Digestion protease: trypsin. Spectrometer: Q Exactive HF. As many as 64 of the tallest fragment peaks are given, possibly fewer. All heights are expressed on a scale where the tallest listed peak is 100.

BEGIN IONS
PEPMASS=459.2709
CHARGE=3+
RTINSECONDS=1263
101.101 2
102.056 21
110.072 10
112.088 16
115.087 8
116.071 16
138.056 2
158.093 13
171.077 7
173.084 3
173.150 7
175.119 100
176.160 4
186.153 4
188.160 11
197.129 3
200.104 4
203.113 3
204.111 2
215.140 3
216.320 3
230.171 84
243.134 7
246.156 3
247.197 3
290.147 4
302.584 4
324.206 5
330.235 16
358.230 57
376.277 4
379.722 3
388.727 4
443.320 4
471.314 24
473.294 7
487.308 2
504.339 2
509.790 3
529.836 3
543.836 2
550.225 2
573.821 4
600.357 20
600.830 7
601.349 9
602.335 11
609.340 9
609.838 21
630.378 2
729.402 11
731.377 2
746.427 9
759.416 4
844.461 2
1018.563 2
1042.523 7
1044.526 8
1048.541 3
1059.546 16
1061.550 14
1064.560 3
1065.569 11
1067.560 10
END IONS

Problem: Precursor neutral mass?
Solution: 1374.791 Da = 3 × (m/z − 1.00728).

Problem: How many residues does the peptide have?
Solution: Residue count: 7.

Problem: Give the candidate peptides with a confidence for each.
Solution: (+229.16)-QLEEK(+229.16)DR - 99%

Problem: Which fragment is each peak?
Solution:
ion	m/z
imm(E)	102.056
imm(R-NH3)	112.088
y1-NH3	158.093
y1	175.119
int LE-CO	215.140
cleaved tag	230.171
int LE	243.134
y2	290.147
y3++	324.206
a1	330.235
b1	358.230
y4-H2O++	379.722
y4++	388.727
a2	443.320
b2	471.314
int K(+229.16)D	473.294
int EK(+229.16)	487.308
y6++	509.790
b5++	543.836
b3	600.357
b6++	601.349
int EK(+229.16)D	602.335
y3-NH3	630.378
b4	729.402
int EEK(+229.16)D	731.377
y4-NH3	759.416